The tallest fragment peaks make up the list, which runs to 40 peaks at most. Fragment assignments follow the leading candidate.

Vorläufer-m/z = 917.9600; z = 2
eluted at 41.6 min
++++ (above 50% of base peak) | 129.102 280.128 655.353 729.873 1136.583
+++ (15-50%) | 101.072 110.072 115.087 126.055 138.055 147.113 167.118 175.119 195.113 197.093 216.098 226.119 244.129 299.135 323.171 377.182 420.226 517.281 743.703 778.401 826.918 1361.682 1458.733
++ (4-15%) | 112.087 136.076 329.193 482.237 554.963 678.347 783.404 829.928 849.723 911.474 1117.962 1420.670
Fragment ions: y1 +R = 175.119 | y3 +GP = 329.193 | y6 +PQT = 655.353 | y7 +Q = 783.404 | y8 +Q = 911.474 | y10 +PQ = 1136.583 | y12 +PQ = 1361.682 | y13 +P = 1458.733 | y13(2+) = 729.873 | y14(2+) +P = 778.401 | y15(2+) +P = 826.918 | b3 +(pyro)-QAP = 280.128 | b4 +P = 377.182 | int. PP-CO = 167.118 | int. PP = 195.113 | int. PQ = 226.119 | int. PPQ = 323.171 | int. PPPQ = 420.226 | int. QPQQ = 482.237 | imm Q = 101.072 | imm R-NH3 = 112.087
Assignment: (pyro)-QAPPPPQPQQQPQTGPR 99%
Modified residues: cyclisation to pyroglutamate on the N-terminus
Error: -3.7 ppm
Share of listed intensity explained: 66%
Cleavages seen: 10 of 16
Neutral mass: 1833.905 Da

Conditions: Species sampled: Homo sapiens. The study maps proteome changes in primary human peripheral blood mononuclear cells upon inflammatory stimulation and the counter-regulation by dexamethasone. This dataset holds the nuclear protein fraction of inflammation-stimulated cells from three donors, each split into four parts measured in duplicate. Fragmentation technique: HCD.